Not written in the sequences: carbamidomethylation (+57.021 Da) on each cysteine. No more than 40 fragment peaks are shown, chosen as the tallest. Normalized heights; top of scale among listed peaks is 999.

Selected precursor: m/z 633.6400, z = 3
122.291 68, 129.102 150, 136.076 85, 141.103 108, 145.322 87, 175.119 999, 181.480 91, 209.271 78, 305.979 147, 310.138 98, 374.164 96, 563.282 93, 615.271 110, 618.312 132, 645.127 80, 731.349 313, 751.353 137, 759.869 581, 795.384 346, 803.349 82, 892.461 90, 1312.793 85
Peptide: [Gln->pyro-Glu]-QTPAGPETEEEPYRRR (prob. 0.90)
Error: +3.3 ppm | Bonds covered: 5 of 15 | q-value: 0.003 | Protein: Metaxin-1 (MTX1, Q13505) | Protein's organism: Homo sapiens | Residues whose order the peaks leave open: Q1-P3, P6-E7, T8-R15
Peak assignments: [(136.076, "imm(Y)"), (175.119, "y1"), (310.138, "b3"), (618.312, "y9++"), (731.349, "y11++"), (751.353, "y12-NH3++"), (759.869, "y12++"), (795.384, "y13++")]

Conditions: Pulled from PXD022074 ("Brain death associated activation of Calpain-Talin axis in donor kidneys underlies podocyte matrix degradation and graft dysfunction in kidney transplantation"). Taxon: Homo sapiens. Experimental condition: run type: fraction series; material: kidney cortex biopsy, pooled; fraction: gel slice 16. The proteins were cleaved with trypsin. Instrument for these spectra: Q Exactive HF.